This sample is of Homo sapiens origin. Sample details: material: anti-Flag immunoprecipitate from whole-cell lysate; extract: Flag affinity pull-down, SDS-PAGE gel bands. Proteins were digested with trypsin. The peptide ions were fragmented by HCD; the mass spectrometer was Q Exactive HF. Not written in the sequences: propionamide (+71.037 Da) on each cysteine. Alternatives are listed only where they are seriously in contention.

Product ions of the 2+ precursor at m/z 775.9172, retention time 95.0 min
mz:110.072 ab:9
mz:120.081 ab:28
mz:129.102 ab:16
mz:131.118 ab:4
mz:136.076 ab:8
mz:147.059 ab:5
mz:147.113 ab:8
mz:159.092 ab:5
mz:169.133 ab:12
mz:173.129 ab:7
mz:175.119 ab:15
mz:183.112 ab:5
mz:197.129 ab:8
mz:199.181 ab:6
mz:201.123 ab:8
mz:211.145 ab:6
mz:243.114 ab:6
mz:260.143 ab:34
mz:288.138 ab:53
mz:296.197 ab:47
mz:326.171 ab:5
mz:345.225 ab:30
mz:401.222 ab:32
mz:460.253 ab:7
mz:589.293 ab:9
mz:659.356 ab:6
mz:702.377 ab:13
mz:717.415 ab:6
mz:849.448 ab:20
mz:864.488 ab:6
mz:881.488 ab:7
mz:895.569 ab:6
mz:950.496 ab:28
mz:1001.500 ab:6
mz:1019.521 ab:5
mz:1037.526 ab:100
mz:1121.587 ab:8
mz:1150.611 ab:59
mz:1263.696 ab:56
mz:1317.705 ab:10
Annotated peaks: y1 +R at 175.119, y3 +GI at 345.225, y4 +D at 460.253, y5 +E at 589.293, y8 +TFL at 950.496, y9 +S at 1037.526, y10 +I at 1150.611, y11 +L at 1263.696, b2 +LC at 288.138, b3 +L at 401.222, b7 at 849.448, y9-H2O at 1019.521, a2 at 260.143, internal IS-CO at 173.129, internal IS-H2O at 183.112, internal IS at 201.123, F immonium at 120.081
Matches:
1) LCLISTFLEDGIR: 99%
Modified residues: only the fixed ones | Molecular formula: C69H115N17O21S | Calculated monoisotopic mass: 1549.8174 Da | Precursor mass error: +1.6 ppm | Share of listed intensity explained: 70% | Backbone bonds with an ion: 9 of 12 | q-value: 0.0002 | Protein match: Surfeit locus protein 4 (SURF4, O15260) | Location: 31-43 | Organism: Homo sapiens | Measured neutral mass: 1549.820 Da | Residues whose order the peaks leave open: L1-C2, T6-F7, G11-I12